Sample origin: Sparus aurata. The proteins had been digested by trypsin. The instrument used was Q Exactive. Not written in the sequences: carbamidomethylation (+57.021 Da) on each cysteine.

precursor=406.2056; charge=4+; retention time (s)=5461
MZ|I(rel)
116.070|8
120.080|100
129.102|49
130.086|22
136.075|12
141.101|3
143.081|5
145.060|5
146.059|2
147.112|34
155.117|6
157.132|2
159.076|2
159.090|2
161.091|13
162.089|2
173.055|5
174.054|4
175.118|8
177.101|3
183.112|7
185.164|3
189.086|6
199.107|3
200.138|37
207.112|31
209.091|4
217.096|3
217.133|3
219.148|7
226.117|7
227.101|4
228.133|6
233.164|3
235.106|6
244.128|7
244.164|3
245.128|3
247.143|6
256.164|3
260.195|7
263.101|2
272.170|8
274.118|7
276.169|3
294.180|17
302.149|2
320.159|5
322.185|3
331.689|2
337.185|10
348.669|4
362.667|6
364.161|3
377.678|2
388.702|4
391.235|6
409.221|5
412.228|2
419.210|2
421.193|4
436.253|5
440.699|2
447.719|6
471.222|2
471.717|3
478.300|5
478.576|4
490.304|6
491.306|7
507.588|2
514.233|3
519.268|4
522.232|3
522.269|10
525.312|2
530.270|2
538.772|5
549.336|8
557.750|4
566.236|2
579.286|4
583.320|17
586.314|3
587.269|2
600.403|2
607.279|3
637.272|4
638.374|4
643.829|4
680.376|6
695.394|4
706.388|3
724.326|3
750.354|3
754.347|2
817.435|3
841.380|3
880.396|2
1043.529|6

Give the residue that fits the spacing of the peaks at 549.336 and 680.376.
The residue matching the gap of 131.040 is methionine (M), residue mass 131.040.

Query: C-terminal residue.
That is lysine (K).

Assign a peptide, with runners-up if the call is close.
TSFDKPEHMAALFK [0.99]

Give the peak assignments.
120.080 = imm F, 129.102 = y1-18, 147.112 = y1, 130.086 = y1-17, 294.180 = y2, 161.091 = a2, 522.269 = y9(2+), 549.336 = y5, 274.118 = internal MAA, 680.376 = y6, 189.086 = b2, 1043.529 = y9, 409.221 = y7(2+), 478.300 = y4, 637.272 = internal PEHMAA, 643.829 = y11(2+), 478.576 = y12(3+), 817.435 = y7, 256.164 = internal AAL, 364.161 = internal PEH, 276.169 = y2-18, 471.717 = b8(2+), 586.314 = y10(2+), 566.236 = internal PEHMA, 507.588 = y13(3+)

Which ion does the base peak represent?
m/z 120.080: imm F, the immonium ion of phenylalanine.